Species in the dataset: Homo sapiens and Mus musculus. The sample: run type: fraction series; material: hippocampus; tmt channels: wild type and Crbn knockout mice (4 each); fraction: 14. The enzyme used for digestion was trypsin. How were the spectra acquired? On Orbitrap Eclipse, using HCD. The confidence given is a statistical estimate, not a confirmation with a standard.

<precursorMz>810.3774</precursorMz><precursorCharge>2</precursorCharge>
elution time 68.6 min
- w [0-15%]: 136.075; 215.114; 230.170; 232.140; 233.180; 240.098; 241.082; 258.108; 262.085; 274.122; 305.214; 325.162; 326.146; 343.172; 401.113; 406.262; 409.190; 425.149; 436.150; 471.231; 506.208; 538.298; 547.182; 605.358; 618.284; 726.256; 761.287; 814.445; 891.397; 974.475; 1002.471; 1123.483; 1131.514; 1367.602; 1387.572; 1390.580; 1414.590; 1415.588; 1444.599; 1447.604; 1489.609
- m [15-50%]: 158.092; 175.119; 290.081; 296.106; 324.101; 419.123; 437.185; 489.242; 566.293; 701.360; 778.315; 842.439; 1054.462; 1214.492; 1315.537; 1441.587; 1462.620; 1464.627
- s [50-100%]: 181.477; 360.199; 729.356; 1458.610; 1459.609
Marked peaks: 360.199 = y3 | 729.356 = b3 | 489.242 = y4 | 175.119 = y1 | 842.439 = b4 | 1214.492 = y9 | 566.293 = b2 | 158.092 = y1-NH3 | 419.123 = int. C[+57.0215]EE | 701.360 = a3 | 1054.462 = y8 | 778.315 = y6 | 437.185 = int. C[+57.0215]YI | 618.284 = y5 | 406.262 = b1 | 305.214 = whole tag | 891.397 = y7 | 343.172 = y3-NH3 | 761.287 = y6-NH3 | 232.140 = y2 | 136.075 = imm. Y | 814.445 = a4 | 1131.514 = b6 | 538.298 = a2 | 547.182 = int. C[+57.0215]EEQ | 401.113 = int. C[+57.0215]EE-H2O | 215.114 = y2-NH3 | 974.475 = a5 | 1002.471 = b5 | 471.231 = y4-H2O
ID: [+304.2071]-TC[+57.0215]YIC[+57.0215]EEQGR
Chance of being right: 99%
Modifications: a TMTpro tag on the N-terminus, carbamidomethylation on C2 and carbamidomethylation on C5; Molecular formula: C60[13C]7H107N17[15N]2O23S2; Cleavages seen: 9 of 9; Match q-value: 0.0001